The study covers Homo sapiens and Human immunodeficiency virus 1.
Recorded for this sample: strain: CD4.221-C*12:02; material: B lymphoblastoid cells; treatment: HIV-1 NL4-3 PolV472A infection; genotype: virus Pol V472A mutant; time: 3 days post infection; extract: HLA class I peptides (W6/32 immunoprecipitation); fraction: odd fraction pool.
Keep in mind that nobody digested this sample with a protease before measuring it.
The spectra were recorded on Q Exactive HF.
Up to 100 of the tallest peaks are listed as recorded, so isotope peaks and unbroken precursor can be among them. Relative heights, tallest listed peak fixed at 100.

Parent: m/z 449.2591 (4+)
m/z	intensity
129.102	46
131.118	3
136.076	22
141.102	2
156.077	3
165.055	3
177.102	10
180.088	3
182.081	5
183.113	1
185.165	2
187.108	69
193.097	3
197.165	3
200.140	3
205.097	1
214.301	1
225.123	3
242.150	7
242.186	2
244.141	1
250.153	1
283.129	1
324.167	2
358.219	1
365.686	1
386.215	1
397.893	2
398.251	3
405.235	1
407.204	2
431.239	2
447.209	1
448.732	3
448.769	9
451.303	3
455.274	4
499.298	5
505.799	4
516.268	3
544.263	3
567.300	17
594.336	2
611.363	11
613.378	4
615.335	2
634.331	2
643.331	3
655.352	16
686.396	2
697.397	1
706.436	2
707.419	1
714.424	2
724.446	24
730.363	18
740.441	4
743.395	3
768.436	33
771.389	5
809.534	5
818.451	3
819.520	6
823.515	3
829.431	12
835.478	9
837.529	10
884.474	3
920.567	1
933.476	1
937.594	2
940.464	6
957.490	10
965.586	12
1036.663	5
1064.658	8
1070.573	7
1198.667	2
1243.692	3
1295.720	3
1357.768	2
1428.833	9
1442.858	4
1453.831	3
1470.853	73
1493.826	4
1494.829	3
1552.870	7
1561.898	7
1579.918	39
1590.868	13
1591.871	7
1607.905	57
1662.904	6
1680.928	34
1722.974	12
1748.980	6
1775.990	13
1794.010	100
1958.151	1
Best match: IQRTPKIQVYSRHPA - 0.99
Modifications: none; Matched intensity: 66%; Protein: Beta-2-microglobulin (B2M, P61769); Protein positions: 21-35; Neutral mass: 1793.007 Da
Fragment ions: 136.076 -> imm. Y | 187.108 -> y2 | 225.123 -> b2-NH3 | 242.150 -> b2 | 242.186 -> int KI | 244.141 -> int SR | 250.153 -> b4²⁺ | 324.167 -> y3 | 365.686 -> y6²⁺ | 386.215 -> int QRT | 398.251 -> b3 | 407.204 -> int YSR | 499.298 -> b4 | 544.263 -> int YSRH | 567.300 -> y5 | 706.436 -> b6-H2O | 707.419 -> b6-NH3 | 724.446 -> b6 | 730.363 -> y6 | 809.534 -> a7 | 819.520 -> b7-H2O | 829.431 -> y7 | 837.529 -> b7 | 937.594 -> a8 | 940.464 -> y8-NH3 | 957.490 -> y8 | 965.586 -> b8 | 1036.663 -> a9 | 1064.658 -> b9 | 1070.573 -> y9 | 1198.667 -> y10 | 1295.720 -> y11 | 1442.858 -> a12 | 1453.831 -> b12-NH3 | 1470.853 -> b12 | 1552.870 -> y13 | 1579.918 -> a13 | 1607.905 -> b13 | 1662.904 -> y14-H2O | 1680.928 -> y14 | 1794.010 -> prec